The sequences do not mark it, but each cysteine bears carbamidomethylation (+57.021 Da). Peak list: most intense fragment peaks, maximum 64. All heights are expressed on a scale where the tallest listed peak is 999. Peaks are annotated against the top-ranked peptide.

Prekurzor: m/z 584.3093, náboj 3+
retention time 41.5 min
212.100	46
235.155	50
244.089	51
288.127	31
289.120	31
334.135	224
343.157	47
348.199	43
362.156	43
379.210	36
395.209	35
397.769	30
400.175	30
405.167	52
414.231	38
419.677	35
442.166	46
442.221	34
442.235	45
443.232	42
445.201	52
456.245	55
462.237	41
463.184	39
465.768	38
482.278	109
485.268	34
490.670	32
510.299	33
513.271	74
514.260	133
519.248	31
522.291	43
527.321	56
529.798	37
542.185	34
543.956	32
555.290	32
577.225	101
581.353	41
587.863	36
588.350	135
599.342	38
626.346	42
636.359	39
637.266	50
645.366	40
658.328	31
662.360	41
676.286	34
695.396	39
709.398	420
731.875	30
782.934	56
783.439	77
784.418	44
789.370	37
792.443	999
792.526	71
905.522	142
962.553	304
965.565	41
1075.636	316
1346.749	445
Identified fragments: 581.35: y5; 695.40: y6; 348.20: y6^2+; 792.44: y7; 905.52: y8; 962.55: y9; 1075.64: y10; 587.86: y11^2+; 645.37: y12^2+; 1346.75: y13; 709.40: y14^2+; 782.93: y15^2+; 522.29: y15^3+; 334.14: b3; 577.23: b6; 676.29: b7; 789.37: b8; 636.36: y12-18^2+; 212.10: PN internal; 783.44: y15^2+ M+1
Proposed peptides:
  DAFAGDVIGIPNHGVLR - 0.99
Chemical formula: C78H123N23O23; Calculated monoisotopic mass: 1749.9162 Da; Taxon: Caulobacter vibrioides; Cleavage: one end was not made by the enzyme; Order not shown by the fragments: D1-A2, H13-R17

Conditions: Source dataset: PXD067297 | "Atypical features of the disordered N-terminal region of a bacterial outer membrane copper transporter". organism=Caulobacter vibrioides NA1000. Conditions of this sample: strain: NA1000; medium: PYE. Proteins were proteolysed with trypsin. MS used: timsTOF Pro.